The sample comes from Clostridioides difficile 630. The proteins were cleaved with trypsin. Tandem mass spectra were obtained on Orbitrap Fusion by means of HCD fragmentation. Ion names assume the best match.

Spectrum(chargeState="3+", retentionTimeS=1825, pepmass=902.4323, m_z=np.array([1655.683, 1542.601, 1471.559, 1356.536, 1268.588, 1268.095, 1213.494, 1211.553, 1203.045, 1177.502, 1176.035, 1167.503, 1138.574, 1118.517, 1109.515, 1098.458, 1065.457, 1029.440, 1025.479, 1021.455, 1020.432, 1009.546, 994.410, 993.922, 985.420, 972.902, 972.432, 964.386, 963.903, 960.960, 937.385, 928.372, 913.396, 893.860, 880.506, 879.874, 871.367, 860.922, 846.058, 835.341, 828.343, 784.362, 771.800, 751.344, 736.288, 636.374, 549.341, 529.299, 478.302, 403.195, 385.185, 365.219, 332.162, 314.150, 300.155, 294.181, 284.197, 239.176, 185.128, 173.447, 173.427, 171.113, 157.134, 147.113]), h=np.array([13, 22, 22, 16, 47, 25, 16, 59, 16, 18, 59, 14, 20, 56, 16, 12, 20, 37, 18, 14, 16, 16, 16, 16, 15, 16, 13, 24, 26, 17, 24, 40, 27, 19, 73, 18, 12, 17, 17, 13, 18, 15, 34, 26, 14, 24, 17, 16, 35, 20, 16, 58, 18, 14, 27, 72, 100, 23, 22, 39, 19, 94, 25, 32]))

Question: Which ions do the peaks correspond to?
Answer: y1 147.113 | y2 294.181 | y3 365.219 | y4 478.302 | y5 549.341 | y6 636.374 | y8 880.506 | y9 1009.546 | y10 1138.574 | y15++ 860.922 | y17++ 960.960 | y18++ 1025.479 | y20++ 1118.517 | y21++ 1176.035 | y22++ 1211.553 | y23++ 1268.095 | b2 171.113 | b3 284.197 | b15++ 784.362 | b17++ 913.396 | y20-H2O++ 1109.515 | y21-NH3++ 1167.503 | y22-NH3++ 1203.045 | int LA-CO 157.134 | int LA 185.128 | int LAD 300.155 | int PFS-H2O 314.150 | int PFS 332.162 | y23++ 13C 1268.588

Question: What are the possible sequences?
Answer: GILADGEEAERHSSDEEPFSALAFK
Confidence: confident, 99%

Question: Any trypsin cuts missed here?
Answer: 1 skipped, after R11.

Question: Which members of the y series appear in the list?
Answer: y1, y2, y3, y4, y5, y6, y8, y9, y10, y15, y17, y18, y20, y21, y22 and y23.

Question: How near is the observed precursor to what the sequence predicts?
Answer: Taking 902.4278 as the calculated m/z, the error equals +5.0 ppm.